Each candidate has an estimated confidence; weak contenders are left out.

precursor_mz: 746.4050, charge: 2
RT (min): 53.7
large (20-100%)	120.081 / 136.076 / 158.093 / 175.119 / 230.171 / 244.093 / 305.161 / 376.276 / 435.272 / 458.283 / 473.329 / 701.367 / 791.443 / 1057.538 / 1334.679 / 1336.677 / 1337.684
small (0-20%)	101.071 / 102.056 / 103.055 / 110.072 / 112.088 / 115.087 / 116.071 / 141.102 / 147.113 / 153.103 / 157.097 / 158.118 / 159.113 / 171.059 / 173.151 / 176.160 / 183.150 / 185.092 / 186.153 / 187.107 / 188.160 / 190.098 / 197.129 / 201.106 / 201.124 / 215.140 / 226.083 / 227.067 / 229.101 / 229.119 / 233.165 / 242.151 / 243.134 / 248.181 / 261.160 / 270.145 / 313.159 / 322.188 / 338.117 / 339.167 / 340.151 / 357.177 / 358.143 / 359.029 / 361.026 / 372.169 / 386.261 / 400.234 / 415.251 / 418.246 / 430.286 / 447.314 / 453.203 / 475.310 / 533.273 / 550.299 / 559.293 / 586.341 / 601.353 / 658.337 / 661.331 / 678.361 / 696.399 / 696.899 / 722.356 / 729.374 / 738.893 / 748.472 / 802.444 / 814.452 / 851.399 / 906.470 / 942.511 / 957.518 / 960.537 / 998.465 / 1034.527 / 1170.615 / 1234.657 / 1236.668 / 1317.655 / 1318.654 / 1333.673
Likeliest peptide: [TMT6plex]-K[Succinyl]QDLQDLFR (very likely)
Modifications: a TMT 6/10/11-plex tag on the N-terminus and succinylation on K1
Molecular formula: C63[13C]4H107N16[15N]O21
Calculated monoisotopic mass: 1490.7932 Da
Share of listed intensity explained: 59%
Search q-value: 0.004
Protein's organism: Mus musculus
Observed mass: 1490.795 Da
Order not fixed by the main ion series: none
Ion assignments: imm. Q = 101.071; imm. R-NH3 = 112.088; imm. F = 120.081; y1-NH3 = 158.093; y1 = 175.119; internal-DL-CO = 201.124; internal-DL = 229.119; cleaved tag = 230.171; internal-LF-CO = 233.165; internal-LQ = 242.151; internal-QD = 244.093; internal-LF = 261.160; y2-NH3 = 305.161; y2 = 322.188; internal-QDL = 357.177; y3-NH3 = 418.246; a1 = 430.286; y3 = 435.272; b1 = 458.283; y4-NH3 = 533.273; y4 = 550.299; b2 = 586.341; y5-NH3 = 661.331; y5 = 678.361; b3 = 701.367; y6 = 791.443; b4 = 814.452; y7 = 906.470; b5 = 942.511; y8 = 1034.527; b6 = 1057.538; b7 = 1170.615

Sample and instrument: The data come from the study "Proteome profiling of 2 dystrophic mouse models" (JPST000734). Organism(s): Mus musculus. Conditions of this sample: strain: C57BL/6 background; material: tibialis anterior muscle; health: mixed: healthy and Duchenne muscular dystrophy models; multiplexed genotypes: wild type, mdx, mdx52 (3 mice each); fraction: IEF fraction 18. Proteins were proteolysed with trypsin. Peptides were fragmented with HCD and the spectra were recorded on Q Exactive.